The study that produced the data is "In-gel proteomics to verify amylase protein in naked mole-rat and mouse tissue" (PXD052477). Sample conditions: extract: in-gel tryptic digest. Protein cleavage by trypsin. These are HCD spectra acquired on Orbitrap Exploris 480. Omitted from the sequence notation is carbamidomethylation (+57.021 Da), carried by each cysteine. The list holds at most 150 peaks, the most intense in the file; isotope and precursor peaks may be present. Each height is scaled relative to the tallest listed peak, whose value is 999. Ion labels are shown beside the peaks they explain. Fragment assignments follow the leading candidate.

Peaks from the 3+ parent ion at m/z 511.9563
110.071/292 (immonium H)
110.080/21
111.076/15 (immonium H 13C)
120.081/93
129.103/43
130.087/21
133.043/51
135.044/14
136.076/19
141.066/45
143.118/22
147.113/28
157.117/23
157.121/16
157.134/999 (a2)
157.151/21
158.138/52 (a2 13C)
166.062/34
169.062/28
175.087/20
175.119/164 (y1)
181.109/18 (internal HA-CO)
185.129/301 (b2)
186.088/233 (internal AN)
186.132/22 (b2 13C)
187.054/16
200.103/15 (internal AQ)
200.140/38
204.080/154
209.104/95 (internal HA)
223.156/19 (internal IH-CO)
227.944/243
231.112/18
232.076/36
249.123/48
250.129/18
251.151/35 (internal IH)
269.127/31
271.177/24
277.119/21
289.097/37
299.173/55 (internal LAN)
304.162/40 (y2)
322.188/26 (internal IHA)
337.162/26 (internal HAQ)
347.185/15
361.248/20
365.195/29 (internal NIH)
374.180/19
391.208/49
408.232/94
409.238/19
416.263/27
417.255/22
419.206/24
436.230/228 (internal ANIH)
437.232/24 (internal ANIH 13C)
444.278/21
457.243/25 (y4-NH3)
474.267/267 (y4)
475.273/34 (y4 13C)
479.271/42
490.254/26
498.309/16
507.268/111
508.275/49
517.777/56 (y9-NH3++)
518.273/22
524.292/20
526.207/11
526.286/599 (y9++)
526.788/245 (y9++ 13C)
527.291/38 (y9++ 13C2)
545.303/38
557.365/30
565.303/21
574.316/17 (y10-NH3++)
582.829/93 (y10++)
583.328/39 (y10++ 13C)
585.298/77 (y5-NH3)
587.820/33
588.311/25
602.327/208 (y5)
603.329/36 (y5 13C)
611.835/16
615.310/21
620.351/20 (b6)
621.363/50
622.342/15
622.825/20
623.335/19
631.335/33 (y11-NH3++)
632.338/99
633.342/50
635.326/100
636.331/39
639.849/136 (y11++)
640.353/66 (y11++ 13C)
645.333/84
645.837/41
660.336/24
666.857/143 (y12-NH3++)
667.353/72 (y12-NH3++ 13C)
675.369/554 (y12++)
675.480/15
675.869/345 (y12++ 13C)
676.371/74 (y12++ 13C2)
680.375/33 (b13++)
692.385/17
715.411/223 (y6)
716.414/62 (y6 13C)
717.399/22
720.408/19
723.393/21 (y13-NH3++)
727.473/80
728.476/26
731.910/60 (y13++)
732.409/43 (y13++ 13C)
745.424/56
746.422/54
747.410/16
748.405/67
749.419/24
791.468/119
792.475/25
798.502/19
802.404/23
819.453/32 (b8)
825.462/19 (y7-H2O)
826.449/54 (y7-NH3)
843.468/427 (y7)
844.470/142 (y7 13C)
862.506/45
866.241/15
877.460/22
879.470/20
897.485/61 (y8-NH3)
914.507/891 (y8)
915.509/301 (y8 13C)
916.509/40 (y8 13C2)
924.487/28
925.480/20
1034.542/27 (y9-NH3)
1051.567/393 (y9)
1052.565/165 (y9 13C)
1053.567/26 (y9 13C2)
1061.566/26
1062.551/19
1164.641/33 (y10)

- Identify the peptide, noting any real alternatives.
  ALANIHAQLQGLER (99%)
Probably co-isolated: CAGLLM(ox)TLK/2 at m/z 511.77, with y1 147.11, b2 232.08, b3 289.10, y3 361.25, y5 621.36, y7 791.47, y8 862.51